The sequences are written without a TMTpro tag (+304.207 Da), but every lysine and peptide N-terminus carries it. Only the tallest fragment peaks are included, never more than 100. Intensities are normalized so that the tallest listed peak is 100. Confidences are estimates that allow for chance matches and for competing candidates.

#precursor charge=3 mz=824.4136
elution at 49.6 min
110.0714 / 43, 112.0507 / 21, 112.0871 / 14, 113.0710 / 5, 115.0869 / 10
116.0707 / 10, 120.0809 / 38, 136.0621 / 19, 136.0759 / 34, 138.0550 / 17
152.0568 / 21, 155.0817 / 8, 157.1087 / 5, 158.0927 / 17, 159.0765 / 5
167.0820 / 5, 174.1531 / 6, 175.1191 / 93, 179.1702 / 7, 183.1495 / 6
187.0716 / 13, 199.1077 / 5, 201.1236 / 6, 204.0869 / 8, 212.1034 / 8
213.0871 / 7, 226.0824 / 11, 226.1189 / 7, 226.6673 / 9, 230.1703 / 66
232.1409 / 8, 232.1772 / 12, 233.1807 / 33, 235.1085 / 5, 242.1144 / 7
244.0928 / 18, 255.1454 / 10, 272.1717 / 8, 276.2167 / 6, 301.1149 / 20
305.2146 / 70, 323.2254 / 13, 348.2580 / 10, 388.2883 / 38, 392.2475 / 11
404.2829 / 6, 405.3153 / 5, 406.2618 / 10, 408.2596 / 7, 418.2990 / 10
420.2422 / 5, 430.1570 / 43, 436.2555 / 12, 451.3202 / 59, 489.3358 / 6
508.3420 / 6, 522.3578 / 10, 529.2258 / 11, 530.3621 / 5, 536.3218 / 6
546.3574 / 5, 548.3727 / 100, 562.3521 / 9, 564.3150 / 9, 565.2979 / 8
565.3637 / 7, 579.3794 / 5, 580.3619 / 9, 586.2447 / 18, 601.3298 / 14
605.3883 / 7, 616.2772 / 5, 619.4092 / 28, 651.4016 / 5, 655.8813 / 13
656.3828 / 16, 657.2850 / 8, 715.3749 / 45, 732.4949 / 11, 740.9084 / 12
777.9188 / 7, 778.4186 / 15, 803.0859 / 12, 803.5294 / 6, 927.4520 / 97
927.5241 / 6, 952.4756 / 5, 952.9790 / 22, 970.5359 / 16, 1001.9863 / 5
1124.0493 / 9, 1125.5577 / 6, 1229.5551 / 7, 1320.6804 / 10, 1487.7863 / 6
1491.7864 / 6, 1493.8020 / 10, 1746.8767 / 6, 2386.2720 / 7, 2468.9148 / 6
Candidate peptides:
  MEM(ox)KVWDPDNPLTDR (90%)
PTMs: oxidation on M3
Monoisotopic mass: 2470.2482 Da
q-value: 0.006
Organism: Homo sapiens
Measured neutral mass: 2470.219 Da
Stretches of unproven order: M3-D7, P8-D9, P11-D14
Marked peaks:
| m/z | ion |
|---|---|
| 175.1191 | y1 |
| 601.3298 | y5 |
| 715.3749 | y6 |
| 927.4520 | y8 |
| 436.2555 | b1 |
| 565.2979 | b2 |
| 157.1087 | y1-H2O |
| 158.0927 | y1-NH3 |
| 408.2596 | a1 |
| 803.0859 | precursor-CH4SO^3 |
| 112.0871 | imm. R-NH3 |
| 305.2146 | tag ion |

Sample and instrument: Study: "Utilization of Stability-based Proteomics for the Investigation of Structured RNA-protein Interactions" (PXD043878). Organism(s): Homo sapiens. Conditions of this sample: strain: LNCaP; material: nuclear lysate. For digestion, trypsin was used. Instrument: Orbitrap Exploris 480, HCD.